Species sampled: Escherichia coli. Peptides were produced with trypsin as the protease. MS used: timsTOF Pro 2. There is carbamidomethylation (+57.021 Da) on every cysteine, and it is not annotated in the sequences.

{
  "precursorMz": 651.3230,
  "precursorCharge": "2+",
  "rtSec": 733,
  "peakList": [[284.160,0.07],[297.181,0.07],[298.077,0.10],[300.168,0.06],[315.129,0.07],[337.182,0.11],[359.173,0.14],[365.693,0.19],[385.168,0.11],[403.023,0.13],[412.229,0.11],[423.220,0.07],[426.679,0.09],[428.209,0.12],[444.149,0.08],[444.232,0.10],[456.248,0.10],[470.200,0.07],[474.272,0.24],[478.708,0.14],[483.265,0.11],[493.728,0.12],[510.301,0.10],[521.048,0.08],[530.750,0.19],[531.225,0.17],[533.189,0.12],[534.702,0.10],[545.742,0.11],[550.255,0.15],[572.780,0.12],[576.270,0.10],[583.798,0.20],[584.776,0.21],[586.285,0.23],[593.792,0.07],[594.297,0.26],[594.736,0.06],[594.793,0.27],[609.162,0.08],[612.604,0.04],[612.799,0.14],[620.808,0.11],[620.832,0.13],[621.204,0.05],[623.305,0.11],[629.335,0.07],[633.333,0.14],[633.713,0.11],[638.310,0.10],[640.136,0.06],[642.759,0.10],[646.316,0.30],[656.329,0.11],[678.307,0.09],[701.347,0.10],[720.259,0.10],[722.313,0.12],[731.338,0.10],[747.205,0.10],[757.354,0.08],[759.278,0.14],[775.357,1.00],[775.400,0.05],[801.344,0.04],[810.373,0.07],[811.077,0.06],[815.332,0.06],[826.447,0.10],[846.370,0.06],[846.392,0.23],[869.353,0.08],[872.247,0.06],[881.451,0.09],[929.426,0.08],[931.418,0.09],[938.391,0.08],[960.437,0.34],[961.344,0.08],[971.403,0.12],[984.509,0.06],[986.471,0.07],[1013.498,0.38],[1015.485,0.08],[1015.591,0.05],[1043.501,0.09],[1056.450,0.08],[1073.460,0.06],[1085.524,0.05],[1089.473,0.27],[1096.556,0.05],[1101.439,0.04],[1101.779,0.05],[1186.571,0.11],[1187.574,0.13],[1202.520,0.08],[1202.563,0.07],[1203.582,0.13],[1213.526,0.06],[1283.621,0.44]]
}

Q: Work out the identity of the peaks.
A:
y4	474.272
y6 +GD	646.316
y7 +E	775.357
y8 +A	846.392
y9 +N	960.437
y10 +E	1089.473
y11 +L	1202.563
b4	456.248
b6 +AE	656.329
b10	1085.524
b11 +T	1186.571
b11 2+	593.792
y7-H2O	757.354
b6-H2O	638.310
b8-H2O	810.373
b11-H2O 2+	584.776
int ENA	315.129
b11 M+1	1187.574

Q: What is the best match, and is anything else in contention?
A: VLENAEGDRTTP
P(correct): 0.99

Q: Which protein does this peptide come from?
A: Chaperone protein DnaK (dnaK, P0A6Z0), residues 26 to 37.

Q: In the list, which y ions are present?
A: y4, y6, y7, y8, y9, y10 and y11.